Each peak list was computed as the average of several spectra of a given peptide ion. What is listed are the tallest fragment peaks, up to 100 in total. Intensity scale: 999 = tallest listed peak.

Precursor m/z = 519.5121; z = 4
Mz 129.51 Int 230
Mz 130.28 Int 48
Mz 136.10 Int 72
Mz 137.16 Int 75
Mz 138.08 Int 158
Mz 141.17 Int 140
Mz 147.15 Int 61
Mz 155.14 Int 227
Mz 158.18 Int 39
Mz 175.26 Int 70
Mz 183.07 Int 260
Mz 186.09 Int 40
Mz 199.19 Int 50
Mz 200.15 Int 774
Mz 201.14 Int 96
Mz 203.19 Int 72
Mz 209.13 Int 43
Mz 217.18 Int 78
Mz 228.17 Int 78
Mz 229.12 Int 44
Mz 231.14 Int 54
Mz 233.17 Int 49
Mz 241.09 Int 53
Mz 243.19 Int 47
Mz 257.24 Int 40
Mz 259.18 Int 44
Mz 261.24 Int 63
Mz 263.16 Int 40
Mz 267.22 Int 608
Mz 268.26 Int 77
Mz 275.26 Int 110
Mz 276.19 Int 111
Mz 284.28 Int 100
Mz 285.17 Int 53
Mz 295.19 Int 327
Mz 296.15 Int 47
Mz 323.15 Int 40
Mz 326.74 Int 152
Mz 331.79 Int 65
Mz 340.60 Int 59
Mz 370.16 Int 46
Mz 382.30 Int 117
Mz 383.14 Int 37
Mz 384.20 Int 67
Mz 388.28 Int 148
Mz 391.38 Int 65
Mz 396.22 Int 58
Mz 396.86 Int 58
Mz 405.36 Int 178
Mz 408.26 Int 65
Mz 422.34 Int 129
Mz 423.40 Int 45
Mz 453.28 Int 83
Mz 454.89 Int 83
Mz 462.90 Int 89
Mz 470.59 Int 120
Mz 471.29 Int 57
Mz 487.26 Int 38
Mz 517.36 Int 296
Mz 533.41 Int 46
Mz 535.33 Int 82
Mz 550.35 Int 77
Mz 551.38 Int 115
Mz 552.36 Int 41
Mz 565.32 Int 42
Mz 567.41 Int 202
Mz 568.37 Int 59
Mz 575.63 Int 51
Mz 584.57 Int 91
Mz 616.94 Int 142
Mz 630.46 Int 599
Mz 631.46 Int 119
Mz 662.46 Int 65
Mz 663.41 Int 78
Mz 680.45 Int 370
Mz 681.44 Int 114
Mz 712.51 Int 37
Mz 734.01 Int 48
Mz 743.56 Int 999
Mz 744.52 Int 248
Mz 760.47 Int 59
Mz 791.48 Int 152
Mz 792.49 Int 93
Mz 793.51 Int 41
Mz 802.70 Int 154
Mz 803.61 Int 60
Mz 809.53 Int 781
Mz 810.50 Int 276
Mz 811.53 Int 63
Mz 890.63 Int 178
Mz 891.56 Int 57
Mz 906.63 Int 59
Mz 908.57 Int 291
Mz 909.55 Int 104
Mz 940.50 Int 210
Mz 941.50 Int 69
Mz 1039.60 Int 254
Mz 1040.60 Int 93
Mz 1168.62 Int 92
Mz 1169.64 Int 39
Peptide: NLPFHANIEMVEEEFKK
Estimated confidence: 0.99
Molecular formula: C94H143N23O28S | Intensity explained: 36% | Cleavages seen: 11 of 16
Peak assignments: y1 = 147.15, a2 = 200.15, b2 = 228.17, y2-H2O = 257.24, y2 = 275.26, y4^2+ = 276.19, y3-NH3 or y6^2+ = 405.36, y3 = 422.34, y3 iso1 = 423.40, y4-H2O = 533.41, y4 = 551.38, y4 iso1 = 552.36, b10^2+ or y14^3+ = 584.57, y15^3+ = 616.94, y5 or b6 = 680.45, y12^2+ = 734.01, y6-H2O = 791.48, y13^2+ = 802.70, y6 = 809.53, y6 iso1 = 810.50, y7-H2O or b8-NH3 = 890.63, y7 = 908.57, y7 iso1 = 909.55, y8 = 1039.60, y8 iso1 = 1040.60, y9 = 1168.62, y9 iso1 = 1169.64

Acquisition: Sample: Zea mays. Fragmented using HCD. Fragment m/z values are accurate only to about 0.5.